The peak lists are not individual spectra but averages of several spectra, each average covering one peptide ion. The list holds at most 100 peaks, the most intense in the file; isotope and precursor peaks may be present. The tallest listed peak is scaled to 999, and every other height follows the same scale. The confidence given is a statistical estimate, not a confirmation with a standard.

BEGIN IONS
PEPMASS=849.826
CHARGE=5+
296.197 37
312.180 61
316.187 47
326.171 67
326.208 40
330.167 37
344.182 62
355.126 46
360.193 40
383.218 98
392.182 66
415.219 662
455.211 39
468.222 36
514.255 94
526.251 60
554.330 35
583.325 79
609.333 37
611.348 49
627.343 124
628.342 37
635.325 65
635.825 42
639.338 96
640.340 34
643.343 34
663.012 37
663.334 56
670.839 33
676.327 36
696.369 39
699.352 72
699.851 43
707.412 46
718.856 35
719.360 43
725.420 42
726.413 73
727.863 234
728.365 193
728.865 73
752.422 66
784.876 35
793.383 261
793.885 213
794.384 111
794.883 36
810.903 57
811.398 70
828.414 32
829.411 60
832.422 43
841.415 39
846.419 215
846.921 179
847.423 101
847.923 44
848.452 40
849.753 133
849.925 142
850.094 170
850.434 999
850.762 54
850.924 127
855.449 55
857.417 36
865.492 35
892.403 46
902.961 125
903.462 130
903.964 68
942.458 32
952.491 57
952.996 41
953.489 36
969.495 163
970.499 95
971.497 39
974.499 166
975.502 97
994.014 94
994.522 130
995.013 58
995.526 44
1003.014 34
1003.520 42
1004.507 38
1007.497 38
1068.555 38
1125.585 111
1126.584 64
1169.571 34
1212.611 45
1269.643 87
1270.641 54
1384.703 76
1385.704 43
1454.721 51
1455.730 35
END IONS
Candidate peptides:
1. PLDEALILEMAASHEALVTVEENAIMGGAGSGVNEVLMAHR - secure
PTMs: none; Backbone bonds with an ion: 27 of 40; Species: Escherichia coli; Order taken from the database: P1-D3, E9-M10, A11-E15, V20-E22, N23-I25, S31-G32, H40-R41
Matched peaks: 312.18 y2, 326.17 b3, 330.17 int. TVE, 383.22 y3, 455.21 b4, 514.26 y4, 526.25 b5, 611.35 a6, 627.34 y5, 628.34 y5 M+1, 635.33 y12++, 635.83 y12++ M+1, 639.34 b6, 640.34 b6 M+1, 670.84 y13++, 699.35 y14++, 699.85 y14++ M+1, 718.86 y15-H2O++, 719.36 y15-NH3++, 726.41 y6, 727.86 y15++, 728.37 y15++ M+1, 728.87 y15++ M+2, 752.42 b7, 784.88 y16-NH3++, 793.38 y16++, 793.89 y16++ M+1, 794.38 y16++ M+2, 794.88 y16++ M+3, 810.90 b15++, 811.40 b15++ M+1, 841.42 y17-NH3++, 846.42 b16++, 846.92 b16++ M+1, 847.42 b16++ M+2, 847.92 b16++ M+3, 855.45 y7, 865.49 b8, 902.96 b17++, 903.46 b17++ M+1, 903.96 b17++ M+2, 942.46 y19++, 952.49 b18++, 953.00 b18++ M+1, 953.49 b18++ M+2, 969.50 y8, 970.50 y8 M+1, 971.50 y8 M+2, 994.01 b19-H2O++, 994.52 b19-H2O++ M+1, 995.01 b19-H2O++ M+2, 995.53 b19-H2O++ M+3, 1003.01 b19++, 1003.52 b19++ M+1, 1068.56 y9, 1125.59 b10, 1126.58 b10 M+1, 1212.61 y11, 1269.64 y12, 1270.64 y12 M+1, 1454.72 y15, 1455.73 y15 M+1

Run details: Sample species: Escherichia coli. Peptide fragmentation: HCD.